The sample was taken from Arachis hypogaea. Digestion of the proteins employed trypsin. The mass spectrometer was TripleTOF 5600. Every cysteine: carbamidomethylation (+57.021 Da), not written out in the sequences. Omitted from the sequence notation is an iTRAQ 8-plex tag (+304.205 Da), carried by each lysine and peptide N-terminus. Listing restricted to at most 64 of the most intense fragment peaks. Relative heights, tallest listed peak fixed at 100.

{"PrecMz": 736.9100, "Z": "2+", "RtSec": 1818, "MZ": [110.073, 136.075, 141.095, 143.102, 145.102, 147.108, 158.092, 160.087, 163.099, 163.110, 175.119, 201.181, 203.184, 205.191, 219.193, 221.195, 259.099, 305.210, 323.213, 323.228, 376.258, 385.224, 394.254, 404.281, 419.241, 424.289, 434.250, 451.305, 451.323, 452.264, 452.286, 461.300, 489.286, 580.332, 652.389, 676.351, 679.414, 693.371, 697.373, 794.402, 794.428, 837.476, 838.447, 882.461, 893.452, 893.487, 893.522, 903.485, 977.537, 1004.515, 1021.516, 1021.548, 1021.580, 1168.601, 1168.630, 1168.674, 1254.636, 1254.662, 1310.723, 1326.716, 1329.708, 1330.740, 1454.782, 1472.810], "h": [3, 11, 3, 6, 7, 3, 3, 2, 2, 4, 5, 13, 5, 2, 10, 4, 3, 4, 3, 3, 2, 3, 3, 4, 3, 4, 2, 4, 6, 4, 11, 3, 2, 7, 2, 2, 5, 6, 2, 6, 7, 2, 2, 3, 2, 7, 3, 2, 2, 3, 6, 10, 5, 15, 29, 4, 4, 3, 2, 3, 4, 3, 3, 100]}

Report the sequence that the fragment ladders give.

Charge 2+ and m/z 736.9100 put the neutral mass of the precursor at 1471.805 Da.

Starting from water plus a proton (19.018), the y series reads from the C-terminus:
y1 175.119: +156.101 = R
y? 489.286: +314.167 = unidentified residues
y? 693.371: +204.085 = possibly F + G (order not shown)
y? 794.428: +101.057 = T
y? 893.487: +99.059 = V
y? 1021.548: +128.061 = Q
Step from the last y ion to MH+: 451.26 = F with the terminal +304.21

b ions read from the N-terminal end; the starting point is a proton (1.007):
b1 452.286: +451.279 = F with the terminal +304.21
b2 580.332: +128.046 = Q
b3 679.414: +99.082 = V
b5 837.476: +158.062 = possibly A + S, or G + T (order not shown)

From b 837.476, y 693.371 and the neutral mass: 57.03 = G
From b 837.476, y 489.286 and the neutral mass: 147.06 = F

These steps get as far as FQVTGF[314.167 Da]R, leaving the gaps open.

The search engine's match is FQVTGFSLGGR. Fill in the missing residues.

- SLGG: calculated 314.159, observed 314.167
Whole peptide: calculated 1471.809 Da, measured 1471.805.

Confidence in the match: firm
Assigned peaks:
452.29	b1
1021.55	y10
580.33	b2
893.49	y9
794.43	y8
693.37	y7
175.12	y1
679.41	b3
424.29	a1
1004.52	y10-NH3
158.09	y1-NH3
385.22	y4-NH3
489.29	y5
676.35	y7-NH3
837.48	b5